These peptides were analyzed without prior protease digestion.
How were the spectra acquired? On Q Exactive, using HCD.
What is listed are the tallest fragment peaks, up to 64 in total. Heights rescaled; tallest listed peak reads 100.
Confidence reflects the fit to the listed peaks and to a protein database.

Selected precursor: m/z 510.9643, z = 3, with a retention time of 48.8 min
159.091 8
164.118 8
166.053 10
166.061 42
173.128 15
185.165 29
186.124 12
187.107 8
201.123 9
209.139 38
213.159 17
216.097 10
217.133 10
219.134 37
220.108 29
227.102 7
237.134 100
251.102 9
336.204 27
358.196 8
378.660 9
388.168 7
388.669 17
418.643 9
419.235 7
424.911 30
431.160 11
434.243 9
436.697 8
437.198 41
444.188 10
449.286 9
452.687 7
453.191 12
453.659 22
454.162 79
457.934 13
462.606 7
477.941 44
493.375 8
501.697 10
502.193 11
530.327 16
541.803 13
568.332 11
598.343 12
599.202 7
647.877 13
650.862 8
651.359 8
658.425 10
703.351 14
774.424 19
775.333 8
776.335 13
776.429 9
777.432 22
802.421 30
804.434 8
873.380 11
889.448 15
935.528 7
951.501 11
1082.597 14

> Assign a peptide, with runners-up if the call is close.
#1 VHVIFNYKGKNVL	0.99

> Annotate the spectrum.
a2 209.14, y2-H2O 213.16, b2 237.13, b3 336.20, b4 449.29, y12³⁺ 477.94, y5 530.33, y9²⁺ 541.80, y10²⁺ 598.34, y11²⁺ 647.88, b11²⁺ 650.86, b11²⁺ isotope 651.36, y6 658.43, y8 935.53, y9 1082.60